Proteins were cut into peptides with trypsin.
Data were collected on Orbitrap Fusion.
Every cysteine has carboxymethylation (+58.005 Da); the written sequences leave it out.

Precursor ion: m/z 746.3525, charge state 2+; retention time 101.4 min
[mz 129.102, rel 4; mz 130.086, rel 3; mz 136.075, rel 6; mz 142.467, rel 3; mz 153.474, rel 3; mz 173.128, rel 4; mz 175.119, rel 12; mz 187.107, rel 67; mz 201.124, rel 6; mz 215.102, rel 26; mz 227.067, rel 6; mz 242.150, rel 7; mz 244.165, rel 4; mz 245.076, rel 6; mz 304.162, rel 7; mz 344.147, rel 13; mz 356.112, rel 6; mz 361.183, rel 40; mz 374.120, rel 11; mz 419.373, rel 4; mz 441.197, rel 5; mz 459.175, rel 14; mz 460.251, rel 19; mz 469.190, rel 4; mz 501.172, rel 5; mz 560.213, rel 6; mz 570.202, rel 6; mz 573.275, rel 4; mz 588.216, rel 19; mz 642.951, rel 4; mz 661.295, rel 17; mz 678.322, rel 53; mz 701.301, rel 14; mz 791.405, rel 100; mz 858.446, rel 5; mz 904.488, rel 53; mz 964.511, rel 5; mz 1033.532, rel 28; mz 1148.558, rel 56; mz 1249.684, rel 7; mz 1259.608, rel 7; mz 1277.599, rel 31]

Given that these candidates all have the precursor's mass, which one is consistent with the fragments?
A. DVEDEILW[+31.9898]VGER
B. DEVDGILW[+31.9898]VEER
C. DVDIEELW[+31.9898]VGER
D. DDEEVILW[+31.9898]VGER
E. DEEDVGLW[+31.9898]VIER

Candidate A: DVEDEILW[+31.9898]VGER.

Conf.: good, 90%
Fragment matches: 175.119 y1 +R | 304.162 y2 +E | 361.183 y3 +G | 460.251 y4 +V | 678.322 y5 +W[+31.9898] | 791.405 y6 +L | 904.488 y7 +I | 1033.532 y8 +E | 1148.558 y9 +D | 1277.599 y10 +E | 215.102 b2 +DV | 344.147 b3 +E | 459.175 b4 +D | 588.216 b5 +E | 701.301 b6 +I | 661.295 y5-NH3 | 1259.608 y10-H2O | 570.202 b5-H2O | 187.107 a2 | 227.067 int. ED-H2O | 245.076 int. ED | 374.120 int. EDE